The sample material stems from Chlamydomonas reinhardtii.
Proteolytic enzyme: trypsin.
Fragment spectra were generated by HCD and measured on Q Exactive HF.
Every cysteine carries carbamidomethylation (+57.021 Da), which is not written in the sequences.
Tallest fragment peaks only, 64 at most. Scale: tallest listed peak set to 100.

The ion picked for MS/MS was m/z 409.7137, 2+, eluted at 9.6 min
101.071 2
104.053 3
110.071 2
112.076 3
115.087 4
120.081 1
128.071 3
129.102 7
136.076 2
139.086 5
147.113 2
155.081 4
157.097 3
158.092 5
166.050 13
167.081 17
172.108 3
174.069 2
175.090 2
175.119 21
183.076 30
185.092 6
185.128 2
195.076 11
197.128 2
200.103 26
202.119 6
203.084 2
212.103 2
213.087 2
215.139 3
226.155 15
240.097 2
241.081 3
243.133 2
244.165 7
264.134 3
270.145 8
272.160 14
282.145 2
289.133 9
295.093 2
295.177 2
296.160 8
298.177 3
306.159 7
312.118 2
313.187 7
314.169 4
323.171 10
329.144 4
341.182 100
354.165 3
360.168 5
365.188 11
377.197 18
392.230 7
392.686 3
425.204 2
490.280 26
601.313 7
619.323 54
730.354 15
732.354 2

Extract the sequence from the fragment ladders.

Neutral mass 817.413 Da (precursor m/z 409.7137, 2+).

y series, C-terminal residue first, counted from water plus a proton (19.018):
y1 175.119: +156.101 = R
y2 306.159: +131.040 = M
y3 377.197: +71.038 = A
y4 490.280: +113.083 = L/I
y5 619.323: +129.043 = E
The last y ion falls 199.10 short of MH+, which corresponds to possibly A + Q (order not shown)

The b ladder begins at 1.007 (a proton) and is read from the N-terminus:
b2 200.103: +199.096 = possibly A + Q (order not shown)
b3 329.144: +129.041 = E

Partial sequence: [gap 199.096]ELAMR. Mass does not tell L from I, so L stands for either.

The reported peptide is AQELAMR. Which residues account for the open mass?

AQ accounts for the 199.096 gap (calc. 199.096).
Its calculated mass is 817.412 Da, and the precursor gives 817.413.

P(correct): 99%
Fragment annotation: 619.323 [y5] | 183.076 [b2-NH3] | 200.103 [b2] | 490.280 [y4] | 175.119 [y1] | 377.197 [y3] | 730.354 [y6-NH3] | 365.188 [y6-H2O++] | 289.133 [y2-NH3] | 296.160 [internal ELA-H2O] | 306.159 [y2] | 601.313 [y5-H2O] | 158.092 [y1-NH3] | 360.168 [y3-NH3] | 329.144 [b3] | 314.169 [internal ELA] | 172.108 [a2] | 104.053 [imm. M] | 215.139 [internal EL-CO] | 243.133 [internal EL] | 425.204 [b4-NH3] | 312.118 [b3-NH3] | 203.084 [internal AM] | 185.128 [internal LA] | 175.090 [internal AM-CO] | 101.071 [imm. Q]